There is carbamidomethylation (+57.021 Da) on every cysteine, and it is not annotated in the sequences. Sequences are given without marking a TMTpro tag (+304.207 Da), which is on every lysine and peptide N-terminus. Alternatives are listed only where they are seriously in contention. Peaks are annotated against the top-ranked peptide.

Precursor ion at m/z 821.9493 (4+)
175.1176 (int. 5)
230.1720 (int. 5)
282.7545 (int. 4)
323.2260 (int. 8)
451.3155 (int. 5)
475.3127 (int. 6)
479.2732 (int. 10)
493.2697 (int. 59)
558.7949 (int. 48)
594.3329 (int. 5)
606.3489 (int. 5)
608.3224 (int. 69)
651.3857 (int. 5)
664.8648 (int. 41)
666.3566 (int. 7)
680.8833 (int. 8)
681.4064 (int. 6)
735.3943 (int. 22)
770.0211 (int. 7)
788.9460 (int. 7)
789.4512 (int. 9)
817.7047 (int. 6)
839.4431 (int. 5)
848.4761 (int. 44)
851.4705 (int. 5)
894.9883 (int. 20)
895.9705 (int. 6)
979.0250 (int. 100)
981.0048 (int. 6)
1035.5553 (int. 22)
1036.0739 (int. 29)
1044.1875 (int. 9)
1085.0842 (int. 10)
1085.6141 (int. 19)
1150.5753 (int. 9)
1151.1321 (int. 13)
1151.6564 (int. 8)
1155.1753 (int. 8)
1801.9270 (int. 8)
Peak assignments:
- y1 +R, 175.1176
- y11(2+), 788.9460
- y13(2+) +PD, 894.9883
- y15(2+) +PA, 979.0250
- y16(2+) +L, 1035.5553
- b2 +GL, 475.3127
- b3 +M, 606.3489
- b4 +E, 735.3943
- b5 +L, 848.4761
- b6(2+) +H, 493.2697
- b7(2+) +M, 558.7949
- b8(2+) +V, 608.3224
- b9(2+) +L, 664.8648
- y11(2+) iso1, 789.4512
Suggested sequence: GLMELHMVLPAPDTDEKNGLNLLR
How sure: probable
Monoisotopic mass: 3283.7918 Da
Bonds covered: 11 of 23
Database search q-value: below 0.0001
Species: Homo sapiens
Neutral mass: 3283.768 Da
Order not fixed by the main ion series: G1-L2, P10-A11, P12-D13, T14-L23

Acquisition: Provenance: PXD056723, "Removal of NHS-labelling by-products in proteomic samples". The study's record names Homo sapiens and Bos taurus. Recorded for this sample: strain: Expi293; material: cell line tryptic peptides; treatment: Tris quench. Proteins were subjected to digestion with trypsin. Acquisition: HCD on Orbitrap Ascend.